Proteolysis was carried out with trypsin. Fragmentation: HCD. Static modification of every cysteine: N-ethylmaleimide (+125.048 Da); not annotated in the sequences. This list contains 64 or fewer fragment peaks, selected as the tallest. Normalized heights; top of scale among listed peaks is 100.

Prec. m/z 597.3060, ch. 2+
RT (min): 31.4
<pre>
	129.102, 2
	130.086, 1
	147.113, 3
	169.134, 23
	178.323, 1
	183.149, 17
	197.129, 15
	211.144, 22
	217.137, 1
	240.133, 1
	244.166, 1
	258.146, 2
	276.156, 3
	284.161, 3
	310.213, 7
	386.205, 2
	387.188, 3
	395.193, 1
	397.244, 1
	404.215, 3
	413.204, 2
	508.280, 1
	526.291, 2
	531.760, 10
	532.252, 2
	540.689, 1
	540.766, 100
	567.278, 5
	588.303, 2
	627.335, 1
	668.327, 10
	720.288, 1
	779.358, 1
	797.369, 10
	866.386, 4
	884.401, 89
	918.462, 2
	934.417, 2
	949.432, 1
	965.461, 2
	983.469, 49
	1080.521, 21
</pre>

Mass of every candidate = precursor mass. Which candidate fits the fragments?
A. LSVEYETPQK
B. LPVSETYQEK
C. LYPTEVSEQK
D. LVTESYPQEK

Option B: LPVSETYQEK. Matches among the b and y ions: 3 for A, 16 for B, 4 for C and 6 for D.

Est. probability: 99%
Assignments: 540.766: y(9) 2+ | 884.401: y(7) | 983.469: y(8) | 169.134: internal PV-CO | 211.144: b(2) | 1080.521: y(9) | 183.149: a(2) | 197.129: internal PV | 668.327: y(5) | 797.369: y(6) | 531.760: y(9)-H2O 2+ | 310.213: b(3) | 567.278: y(4) | 866.386: y(7)-H2O | 276.156: y(2) | 284.161: internal PVS | 404.215: y(3) | 147.113: y(1) | 387.188: y(3)-NH3 | 965.461: y(8)-H2O | 129.102: y(1)-H2O | 588.303: p-H2O 2+ | 258.146: y(2)-H2O | 386.205: y(3)-H2O | 413.204: internal PVSE | 918.462: b(8) | 532.252: y(9)-NH3 2+ | 526.291: b(5) | 130.086: y(1)-NH3 | 779.358: y(6)-H2O | 397.244: b(4) | 508.280: b(5)-H2O | 627.335: b(6)